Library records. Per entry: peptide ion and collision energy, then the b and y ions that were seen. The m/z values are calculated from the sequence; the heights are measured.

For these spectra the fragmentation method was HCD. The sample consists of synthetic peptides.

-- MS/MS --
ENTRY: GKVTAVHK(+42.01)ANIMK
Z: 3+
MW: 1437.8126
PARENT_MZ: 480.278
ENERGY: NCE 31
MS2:
147.1128   480 y1
186.1237   689 b2
278.1533   350 y2
285.1921   230 b3
386.2398   10 b4
391.2374   70 y3
442.2446   539 y7²⁺
457.2769   80 b5
467.7771   50 b9²⁺
491.7787   250 y8²⁺
505.2803   90 y4
524.7985   430 b10²⁺
527.2973   270 y9²⁺
576.3174   330 y5
577.8212   819 y10²⁺
581.3406   140 b11²⁺
627.3553   999 y11²⁺
693.4042   60 b7
746.4229   470 y6
883.4818   430 y7
934.5469   20 b9
982.5502   100 y8
1048.5898   70 b10
1053.5874   110 y9
1161.6738   10 b11

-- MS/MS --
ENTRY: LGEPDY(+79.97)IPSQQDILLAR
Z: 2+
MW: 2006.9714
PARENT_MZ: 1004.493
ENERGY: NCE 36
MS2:
171.1128   30 b2
175.1190   50 y1
246.1561   40 y2
300.1554   20 b3
359.2401   40 y3
472.3242   50 y4
512.2351   10 b5
570.8222   20 y10²⁺
585.4083   140 y5
700.4352   30 y6
755.2648   60 b6
828.4938   40 y7
854.9189   10 y14²⁺
868.3488   10 b7
956.5524   30 y8
1043.5844   60 y9
1140.6372   999 y10
1253.7212   100 y11
1496.7509   20 y12

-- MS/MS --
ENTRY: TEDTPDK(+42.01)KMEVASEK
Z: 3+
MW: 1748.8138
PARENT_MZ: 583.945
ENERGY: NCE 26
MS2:
147.1128   20 y1
231.0975   210 b2
346.1245   60 b3
363.1874   20 y3
434.2245   20 y4
447.1722   40 b4
461.2391   10 y8²⁺
533.2930   30 y5
546.2919   150 y9²⁺
603.8054   30 y10²⁺
652.3317   569 y11²⁺
662.3356   20 y6
702.8556   260 y12²⁺
760.3691   999 y13²⁺
793.3760   50 y7
824.8904   140 y14²⁺
921.4710   20 y8
1091.5765   10 y9
1303.6562   20 y11

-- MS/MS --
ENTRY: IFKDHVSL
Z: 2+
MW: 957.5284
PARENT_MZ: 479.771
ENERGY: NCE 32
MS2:
110.0706   80 imm H
132.1019   260 y1
219.1339   719 y2
261.1598   190 b2
318.2024   20 y3
321.1739   90 b5²⁺
349.6952   50 y6²⁺
370.7081   60 b6²⁺
414.2242   150 b7²⁺
423.2294   380 y7²⁺
455.2613   220 y4
504.2816   60 b4
570.2882   240 y5
641.3406   490 b5
698.3832   939 y6
740.4090   210 b6
827.4410   150 b7
845.4516   999 y7

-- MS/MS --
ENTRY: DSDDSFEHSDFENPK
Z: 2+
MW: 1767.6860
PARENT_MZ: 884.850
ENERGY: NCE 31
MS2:
147.1128   140 y1
203.0663   110 b2
244.1656   999 y2
318.0932   130 b3
358.2085   210 y3
433.1201   130 b4
487.2223   110 y8²⁺
520.1522   120 b5
625.2778   100 y10²⁺
634.3195   270 y5
667.2206   50 b6
668.7938   240 y11²⁺
726.3073   180 y12²⁺
749.3464   120 y6
783.8208   120 y13²⁺
796.2632   50 b7
827.3368   160 y14²⁺
836.3785   480 y7
933.3221   170 b8
973.4374   579 y8
1020.3541   80 b9
1102.4800   250 y9
1135.3811   170 b10
1249.5483   140 y10
1282.4495   100 b11
1411.4921   250 b12
1525.5350   240 b13

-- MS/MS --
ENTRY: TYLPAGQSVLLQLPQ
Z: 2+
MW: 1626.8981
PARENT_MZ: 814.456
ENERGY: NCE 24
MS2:
147.0764   170 y1
244.1292   999 y2
265.1183   90 b2
357.2133   140 y3
378.2024   40 b3
485.2718   30 y4
546.2922   20 b5
598.3559   20 y5
711.4399   30 y6
731.3723   30 b7
818.4043   20 b8
897.5404   10 y8
1030.5568   50 b10
1143.6409   30 b11
1250.7103   60 y12
1271.6995   80 b12
1384.7834   190 b13

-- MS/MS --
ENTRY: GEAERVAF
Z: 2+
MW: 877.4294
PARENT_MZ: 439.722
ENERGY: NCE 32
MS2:
166.0863   310 y1
187.0713   300 b2
237.1234   60 y2
258.1085   20 b3
357.1825   70 b7²⁺
492.2929   120 y4
543.2521   130 b5
621.3355   210 y5
642.3206   80 b6
692.3726   999 y6
713.3577   120 b7

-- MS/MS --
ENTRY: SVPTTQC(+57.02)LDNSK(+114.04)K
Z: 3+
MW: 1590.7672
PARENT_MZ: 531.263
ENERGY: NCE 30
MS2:
147.1128   60 y1
187.1077   220 b2
295.6665   20 y4²⁺
353.1799   10 y5²⁺
389.2507   50 y2
476.2827   100 y3
489.7373   20 y7²⁺
553.7666   20 y8²⁺
590.3256   170 y4
604.2904   80 y9²⁺
654.8143   50 y10²⁺
703.3406   999 y11²⁺
705.3526   260 y5
818.4366   100 y6
978.4673   120 y7
1106.5259   40 y8
1207.5736   70 y9
1308.6212   30 y10

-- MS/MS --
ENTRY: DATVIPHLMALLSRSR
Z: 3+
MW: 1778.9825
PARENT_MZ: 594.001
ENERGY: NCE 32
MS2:
175.1190   10 y1
187.0713   80 b2
288.1190   130 b3
387.1874   80 b4
523.8106   30 y9²⁺
592.3400   60 y10²⁺
640.8665   999 y11²⁺
697.4084   290 y12²⁺
746.9427   150 y13²⁺
797.4665   110 y14²⁺

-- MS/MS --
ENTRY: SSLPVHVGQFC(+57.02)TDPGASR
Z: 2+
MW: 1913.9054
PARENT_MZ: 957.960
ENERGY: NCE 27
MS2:
385.2082   20 b4
484.2766   20 b5
487.2623   999 y5
602.2892   10 y6
621.3355   110 b6
716.3253   230 y13²⁺
720.4039   210 b7
777.4254   30 b8
814.3859   669 y15²⁺
863.3676   40 y8
870.9279   90 y16²⁺
905.4839   40 b9
1010.4360   50 y9
1052.5524   30 b10
1138.4946   30 y10
1195.5160   370 y11
1294.5845   140 y12
1428.6576   569 b13
1431.6434   70 y13
1627.7645   20 y15

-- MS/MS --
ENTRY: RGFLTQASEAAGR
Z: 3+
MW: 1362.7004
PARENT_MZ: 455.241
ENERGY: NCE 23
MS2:
175.1190   30 y1
187.6110   10 y4²⁺
232.1404   150 y2
252.1323   20 y5²⁺
288.1686   120 b5²⁺
295.6483   180 y6²⁺
303.1775   340 y3
331.1668   60 y7²⁺
352.1979   140 b6²⁺
361.1983   130 b3
374.2146   839 y4
387.7165   310 b7²⁺
395.1961   50 y8²⁺
431.2325   110 b8²⁺
445.7200   20 y9²⁺
474.2823   569 b4
495.7538   30 b9²⁺
503.2572   569 y5
575.3300   350 b5
590.2892   999 y6
661.3264   609 y7
703.3886   500 b6
774.4257   250 b7
789.3849   70 y8
861.4577   40 b8
990.5003   30 b9

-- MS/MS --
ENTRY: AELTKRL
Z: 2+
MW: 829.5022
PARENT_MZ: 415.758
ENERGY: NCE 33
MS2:
132.1019   10 y1
201.0870   440 b2
259.1765   90 y4²⁺
288.2030   70 y2
314.1711   20 b3
315.7185   230 y5²⁺
350.2110   20 b6²⁺
380.2398   100 y6²⁺
416.2980   270 y3
517.3456   999 y4
630.4297   869 y5
759.4723   120 y6

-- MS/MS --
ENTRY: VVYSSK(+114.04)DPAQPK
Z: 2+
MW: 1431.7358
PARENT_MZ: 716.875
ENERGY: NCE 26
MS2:
199.1441   250 b2
244.1656   539 y2
362.2074   110 b3
372.2242   30 y3
443.2613   20 y4
449.2395   50 b4
492.7591   60 y8²⁺
536.2715   110 b5
540.3140   420 y5
617.8068   999 y10²⁺
655.3409   180 y6
667.3409   120 y11²⁺
778.4094   50 b6
893.4363   210 b7
897.4789   120 y7
984.5109   220 y8
1061.5262   40 b9
1071.5430   390 y9
1189.5847   320 b10
1234.6062   400 y10

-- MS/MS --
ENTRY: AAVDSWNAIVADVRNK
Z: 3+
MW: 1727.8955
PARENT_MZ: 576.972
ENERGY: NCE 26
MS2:
143.0815   170 b2
147.1128   10 y1
242.1499   80 b3
357.1768   30 b4
417.2568   20 y3
457.7745   20 y8²⁺
493.2931   20 y9²⁺
516.3253   70 y4
550.3146   100 y10²⁺
631.3522   40 y5
643.3542   130 y11²⁺
686.8702   390 y12²⁺
702.3893   100 y6
744.3837   999 y13²⁺
793.9179   619 y14²⁺
801.4577   160 y7
829.4365   80 y15²⁺
914.5418   80 y8
985.5789   40 y9
1099.6218   30 y10